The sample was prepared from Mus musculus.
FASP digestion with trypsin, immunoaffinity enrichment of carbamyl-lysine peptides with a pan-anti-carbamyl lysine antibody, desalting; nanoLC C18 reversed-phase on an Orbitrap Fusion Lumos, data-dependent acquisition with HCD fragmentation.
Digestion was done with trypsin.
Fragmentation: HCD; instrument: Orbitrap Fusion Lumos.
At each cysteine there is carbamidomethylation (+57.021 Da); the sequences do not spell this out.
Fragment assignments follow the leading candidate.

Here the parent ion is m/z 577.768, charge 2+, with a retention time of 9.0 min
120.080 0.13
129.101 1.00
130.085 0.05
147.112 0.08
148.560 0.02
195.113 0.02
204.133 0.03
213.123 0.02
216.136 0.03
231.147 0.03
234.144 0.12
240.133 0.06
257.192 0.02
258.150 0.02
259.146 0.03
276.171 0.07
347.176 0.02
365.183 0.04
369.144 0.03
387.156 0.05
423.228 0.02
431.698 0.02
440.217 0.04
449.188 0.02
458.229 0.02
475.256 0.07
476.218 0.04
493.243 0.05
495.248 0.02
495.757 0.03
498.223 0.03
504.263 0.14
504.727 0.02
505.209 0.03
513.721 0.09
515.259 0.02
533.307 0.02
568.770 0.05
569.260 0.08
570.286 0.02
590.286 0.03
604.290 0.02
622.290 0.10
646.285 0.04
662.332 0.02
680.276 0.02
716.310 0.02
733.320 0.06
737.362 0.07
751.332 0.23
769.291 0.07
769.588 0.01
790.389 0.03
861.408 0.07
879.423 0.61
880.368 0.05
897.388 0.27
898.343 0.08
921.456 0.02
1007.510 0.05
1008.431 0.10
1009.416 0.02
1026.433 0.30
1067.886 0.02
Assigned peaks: 147.112 y1 | 204.133 y2 | 475.256 y4 | 590.286 y5 | 737.362 y6 | 897.388 y7 | 1026.433 y8 | 513.721 y8++ | 258.150 b2 | 680.276 b5 | 1008.431 b8 | 129.101 y1-H2O | 130.085 y1-NH3 | 458.229 y4-NH3 | 880.368 y7-NH3 | 1009.416 y8-NH3 | 505.209 y8-NH3++ | 240.133 b2-H2O | 568.770 p-H2O++ | 569.260 p-NH3++ | 120.080 immonium F
Best candidate: KECFDRDGK - high, 99%
Modified residues: only the fixed ones; Formula: C47H75N15O17S; Calculated mass: 1153.5186 Da; Matched intensity: 51%; Bond coverage: 7 of 8; From protein: Major vault protein (Mvp, Q9EQK5); Protein's organism: Mus musculus; Order not shown by the fragments: R6-D7